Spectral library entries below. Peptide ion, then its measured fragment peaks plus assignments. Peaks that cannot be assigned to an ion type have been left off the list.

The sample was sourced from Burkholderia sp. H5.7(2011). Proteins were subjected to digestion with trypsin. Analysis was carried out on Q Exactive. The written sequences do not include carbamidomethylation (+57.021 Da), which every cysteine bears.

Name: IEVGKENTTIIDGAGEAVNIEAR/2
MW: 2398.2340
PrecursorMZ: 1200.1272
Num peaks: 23
175.12 10 y1
243.13 15 b2
246.16 34 y2
285.19 12 internal VGK
375.20 12 y3
527.32 10 b5
602.33 12 y5
656.36 17 b6
770.40 10 b7
958.49 36 y9
1029.52 30 y10
1067.58 11 b10-H2O
1079.06 31 y21^2
1086.56 100 y11
1191.11 15 precursor-H2O^2
1191.60 51 precursor-NH3^2
1313.68 33 b12
1314.67 83 y13
1427.74 32 y14
1528.78 44 y15
1629.82 13 y16
1743.87 17 y17
1872.90 29 y18
Confidence: secure

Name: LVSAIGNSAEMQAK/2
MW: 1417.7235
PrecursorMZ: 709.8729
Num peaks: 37
101.07 3 imm Q
129.10 13 y1-H2O
130.09 4 y1-NH3
131.08 7 internal SA-CO
147.11 8 y1
157.13 8 internal AI-CO
159.08 13 internal SA
171.11 6 internal IG
185.13 5 internal AI
185.17 100 a2
187.11 4 internal VS
213.16 55 b2
218.15 13 y2
240.13 7 internal VSA-H2O
254.15 3 internal SAI-H2O
258.14 7 internal VSA
272.16 18 internal SAI
282.18 22 b3-H2O
285.16 4 internal IGN
300.19 19 b3
328.20 5 y3-H2O
329.18 9 y3-NH3
343.24 10 a4
346.21 14 y3
353.22 36 b4-H2O
371.23 23 b4
477.25 23 y4
606.29 10 y5
677.33 13 y6
764.36 13 y7
878.40 13 y8
918.40 8 y9-NH3
935.43 63 y9
1048.52 16 y10
1189.56 4 y12-NH3
1190.56 6 y12-NH3 M+1
1206.58 12 y12
Confidence: secure

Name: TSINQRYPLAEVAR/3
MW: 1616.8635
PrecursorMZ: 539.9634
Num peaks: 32
136.08 28 imm Y
143.12 10 internal VA-CO
157.13 13 internal LA-CO
158.09 6 y1-NH3
161.09 32 a2
171.08 4 b2-H2O
171.11 5 internal VA
173.13 14 internal SI-CO
175.12 27 y1
185.13 5 internal LA
189.09 26 b2
201.12 5 internal SI
229.13 4 y2-NH3
246.16 4 y2
284.16 6 b3-H2O
345.22 14 y3
399.21 5 internal NQR
474.27 15 y4
512.29 5 internal INQR
537.81 9 y9^2
545.31 45 y5
601.84 21 y10^2
650.35 12 y11-NH3^2
658.39 15 y6
658.86 100 y11^2
700.38 7 b6
715.40 71 y12^2
749.90 6 y13-H2O^2
755.44 36 y7
758.92 36 y13^2
863.44 7 b7
918.50 10 y8
Confidence: secure

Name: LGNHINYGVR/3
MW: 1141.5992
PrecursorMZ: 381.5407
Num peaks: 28
86.10 100 imm L/I
87.06 3 imm N
110.07 23 imm H
136.08 14 imm Y
143.12 11 a2
158.09 4 y1-NH3
171.11 4 b2
175.12 19 y1
223.16 2 internal HI-CO
251.15 2 internal HI
252.11 4 internal NH
274.19 3 y2
309.13 17 internal GNH
331.21 13 y3
394.22 7 a4
405.19 2 b4-NH3
422.22 6 b4
429.73 17 y7^2
478.24 1 y8-NH3^2
486.75 2 y8^2
494.27 10 y4
506.75 17 y9-NH3^2
515.26 17 y9^2
591.29 3 y5-NH3
608.31 38 y5
704.38 1 y6-NH3
721.40 29 y6
858.45 4 y7
Confidence: secure